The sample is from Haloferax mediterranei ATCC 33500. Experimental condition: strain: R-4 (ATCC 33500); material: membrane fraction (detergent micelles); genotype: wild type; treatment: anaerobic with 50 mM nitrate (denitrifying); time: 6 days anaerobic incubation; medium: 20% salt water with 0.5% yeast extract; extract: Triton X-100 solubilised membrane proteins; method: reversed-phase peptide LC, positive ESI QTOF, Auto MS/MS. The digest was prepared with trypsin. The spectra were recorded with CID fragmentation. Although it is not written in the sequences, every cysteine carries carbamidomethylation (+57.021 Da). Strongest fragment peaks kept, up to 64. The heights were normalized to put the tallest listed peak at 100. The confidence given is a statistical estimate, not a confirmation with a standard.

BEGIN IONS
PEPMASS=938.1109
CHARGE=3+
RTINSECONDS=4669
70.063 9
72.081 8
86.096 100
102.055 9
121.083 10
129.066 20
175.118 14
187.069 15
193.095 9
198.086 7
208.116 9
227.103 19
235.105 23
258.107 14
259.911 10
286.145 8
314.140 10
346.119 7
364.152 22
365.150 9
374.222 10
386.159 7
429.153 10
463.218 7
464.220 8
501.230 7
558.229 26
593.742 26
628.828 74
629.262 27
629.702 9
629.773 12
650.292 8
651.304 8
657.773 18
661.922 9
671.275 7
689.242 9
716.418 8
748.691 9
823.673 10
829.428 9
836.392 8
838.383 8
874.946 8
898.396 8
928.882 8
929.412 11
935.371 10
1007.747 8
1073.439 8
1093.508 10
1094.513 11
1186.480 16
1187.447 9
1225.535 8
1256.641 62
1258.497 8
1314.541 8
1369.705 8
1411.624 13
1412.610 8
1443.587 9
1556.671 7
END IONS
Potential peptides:
1. ELGAGDDAADEAAAGEIPESDIEIVAQR (uncertain)
Measured neutral mass: 2811.311 Da
Ion assignments: 70.063 Imm-P | 72.081 Imm-V | 86.096 Imm-L/I | 102.055 a1+ | 175.118 y1+ | 258.107 int(DAA) | 286.145 y2-NH3+ | 628.828 y11++ | 1186.480 b13+ | 1256.641 y11+ | 1314.541 b15+ | 1369.705 y12+ | 1443.587 b16+ | 1556.671 b17+